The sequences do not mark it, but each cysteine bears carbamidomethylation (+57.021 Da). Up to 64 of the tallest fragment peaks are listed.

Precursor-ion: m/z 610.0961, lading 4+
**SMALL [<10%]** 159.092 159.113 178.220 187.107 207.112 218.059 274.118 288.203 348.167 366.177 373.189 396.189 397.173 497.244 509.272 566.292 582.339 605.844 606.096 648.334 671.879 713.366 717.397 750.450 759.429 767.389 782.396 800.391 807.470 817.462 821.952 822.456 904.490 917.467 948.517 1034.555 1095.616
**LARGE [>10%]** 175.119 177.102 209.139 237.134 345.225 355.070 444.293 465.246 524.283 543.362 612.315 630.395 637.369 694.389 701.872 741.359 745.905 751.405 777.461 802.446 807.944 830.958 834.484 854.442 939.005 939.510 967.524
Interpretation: HVEVFELLKPPSGGLGFSVVGLR [0.99]
Modified residues: none; Molecular formula: C114H181N29O30; Monoisotopic mass: 2436.3529 Da; Precursor error: +1.0 ppm; Intensity explained: 76%; Bonds covered: 18 of 22; From protein: Multiple PDZ domain protein (MPDZ, O75970); Position in protein: 134-156; Organism: Homo sapiens
Explained peaks:
- y_6+, 630.395
- y_4+, 444.293
- b_14++, 745.905
- y_8+, 834.484
- b_16++, 830.958
- b_8+, 967.524
- y_5+, 543.362
- y_3+, 345.225
- b_7+, 854.442
- b_6+, 741.359
- b_2+, 237.134
- b_4+, 465.246
- y_7+, 777.461
- b_15++, 802.446
- b_18-H2O++ M+1, 939.510
- a_2+, 209.139
- b_5+, 612.315
- y_1+, 175.119
- b_18-H2O++, 939.005
- PPSGGL internal, 509.272
- b_3+, 366.177
- SV-CO internal, 159.113
- b_16-H2O++ M+1, 822.456
- PPSGG internal, 396.189
- y_14++, 671.879
- b_16-H2O++, 821.952
- b_9+, 1095.616
- y_2+, 288.203
- p-NH3++++ M+1, 606.096
- a_6+, 713.366
- SV internal, 187.107
- y_8-NH3+, 817.462
- b_17++, 904.490
- p-NH3++++, 605.844
- b_13++, 717.397
- b_3-H2O+, 348.167

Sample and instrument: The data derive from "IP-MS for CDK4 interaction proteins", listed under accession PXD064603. The analysed material came from Homo sapiens. The sample: strain: HEK-293T; material: cells; genotype: Flag empty vector; treatment: anti-Flag immunoprecipitation; time: 48 h after transfection; extract: Flag M2-agarose pull-down, SDS-PAGE. The digesting enzyme was trypsin. The measurements used Orbitrap Fusion Lumos as the mass spectrometer and HCD for fragmentation.